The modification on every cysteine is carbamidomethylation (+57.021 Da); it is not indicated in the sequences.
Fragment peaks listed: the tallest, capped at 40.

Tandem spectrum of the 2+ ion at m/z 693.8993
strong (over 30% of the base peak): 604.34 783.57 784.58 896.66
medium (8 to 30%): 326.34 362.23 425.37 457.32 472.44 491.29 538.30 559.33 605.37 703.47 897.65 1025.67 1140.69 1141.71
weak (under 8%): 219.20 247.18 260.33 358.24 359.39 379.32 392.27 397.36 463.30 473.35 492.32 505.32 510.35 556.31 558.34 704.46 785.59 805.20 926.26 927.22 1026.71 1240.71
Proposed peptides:
1) VFDEIVPDLVLK - 0.99
Formula: C66H107N13O19
Monoisotopic mass: 1385.7806 Da
Organism: Bdellovibrio bacteriovorus
Order not fixed by the main ion series: V1-F2, P7-D8, L9-V10
Labelled peaks: 219.20 = a2, 247.18 = b2, 260.33 = y2, 362.23 = b3, 392.27 = y7++, 463.30 = a4, 472.44 = y4, 491.29 = b4, 492.32 = b4 isotope, 604.34 = b5, 605.37 = b5 isotope, 703.47 = b6, 704.46 = b6 isotope, 783.57 = y7, 784.58 = y7 isotope, 896.66 = y8, 897.65 = y8 isotope, 1025.67 = y9, 1026.71 = y9 isotope, 1140.69 = y10, 1141.71 = y10 isotope, 1240.71 = b11

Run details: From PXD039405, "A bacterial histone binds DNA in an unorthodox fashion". The sample: organism: Bdellovibrio bacteriovorus; material: cells; extract: sucrose gradient top fraction (soluble cytosolic proteins); method: LTQ Orbitrap Velos, CID, 120 min stepped gradient. Proteolysis was carried out with trypsin. Fragmented by CID. Expect fragment mass errors of up to 0.5 m/z.